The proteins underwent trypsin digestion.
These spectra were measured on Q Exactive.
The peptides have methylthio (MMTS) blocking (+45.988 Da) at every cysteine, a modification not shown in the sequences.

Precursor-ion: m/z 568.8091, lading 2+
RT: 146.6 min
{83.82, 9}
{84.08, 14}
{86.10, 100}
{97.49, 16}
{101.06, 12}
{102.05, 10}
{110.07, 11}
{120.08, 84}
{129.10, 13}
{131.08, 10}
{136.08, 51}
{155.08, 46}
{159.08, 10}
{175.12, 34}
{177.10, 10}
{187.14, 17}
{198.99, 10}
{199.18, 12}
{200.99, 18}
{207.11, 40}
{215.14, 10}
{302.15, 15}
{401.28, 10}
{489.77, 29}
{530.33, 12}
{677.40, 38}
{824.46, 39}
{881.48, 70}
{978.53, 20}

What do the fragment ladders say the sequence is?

With m/z 568.8091 and charge 2+, the precursor has a neutral mass of 1135.604 Da.

y ladder from the C-terminus, baseline water + proton = 19.018:
y1 175.12: +156.10 = R
y3 401.28: +226.16 = possibly L/I + L/I
y4 530.33: +129.05 = E
y5 677.40: +147.07 = F
y6 824.46: +147.06 = F
y7 881.48: +57.02 = G
y8 978.53: +97.05 = P
MH+ - last y ion: 158.08 = a gap that may be A + S, or G + T (this step gives no order)

That gives [gap 158.08]PGFFE[gap 226.16]R; these steps do not settle the rest.

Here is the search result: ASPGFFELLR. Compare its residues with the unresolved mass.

- AS: calculated 158.069, observed 158.08
- LL: calculated 226.168, observed 226.16
The peptide's calculated mass is 1135.603 Da.

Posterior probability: 0.99
Fragment ions:
- 86.10: Imm-L/I
- 102.05: Imm-E
- 120.08: Imm-F
- 131.08: a2
- 155.08: int PG
- 159.08: b2
- 175.12: y1
- 302.15: int PGF
- 401.28: y3
- 489.77: y8++
- 530.33: y4
- 677.40: y5
- 824.46: y6
- 881.48: y7
- 978.53: y8